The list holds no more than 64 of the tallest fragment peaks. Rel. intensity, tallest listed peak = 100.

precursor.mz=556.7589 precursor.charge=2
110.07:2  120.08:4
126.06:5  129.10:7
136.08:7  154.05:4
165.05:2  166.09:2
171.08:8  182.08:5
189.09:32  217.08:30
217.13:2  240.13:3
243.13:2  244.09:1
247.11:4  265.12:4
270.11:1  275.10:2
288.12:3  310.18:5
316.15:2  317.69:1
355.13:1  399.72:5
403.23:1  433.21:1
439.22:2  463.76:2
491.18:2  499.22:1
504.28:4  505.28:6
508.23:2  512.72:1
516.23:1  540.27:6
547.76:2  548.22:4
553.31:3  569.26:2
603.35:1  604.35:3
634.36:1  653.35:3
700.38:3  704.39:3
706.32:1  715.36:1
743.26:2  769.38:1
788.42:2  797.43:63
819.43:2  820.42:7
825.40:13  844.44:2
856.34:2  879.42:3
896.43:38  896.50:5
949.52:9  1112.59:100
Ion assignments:
y1+ +Y: 182.08
y2+ +K: 310.18
y3+ +E: 439.22
y4+ +T: 540.27
y5+ +L: 653.35
y7+ +GD: 825.40
y8+ +A: 896.43
b2+ +SE: 217.08
b3+ +A: 288.12
b3-H2O+: 270.11
a2+: 189.09
parent-H2O++: 547.76
int(AGD): 244.09
imm. Y: 136.08
Rank 1: SEAGDLTEKY
Confidence: 99%
Modified residues: none; Chemical formula: C47H73N11O20; Monoisotopic mass: 1111.5033 Da; Explained intensity: 33%; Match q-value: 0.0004; Organism: Homo sapiens; Measured neutral mass: 1111.503 Da; Order not fixed by the main ion series: S1-E2, G4-D5
Looks chimeric with: SEVPFSKRY [z=2] - b3+ 316.15, y4+ 553.31, y5+ 700.38, y6+ 797.43, y7+ 896.50

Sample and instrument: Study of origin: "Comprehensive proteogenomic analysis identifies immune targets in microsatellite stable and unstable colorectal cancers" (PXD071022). Species: Homo sapiens. The workflow contained no protease digestion step. Which instrument? Orbitrap Ascend.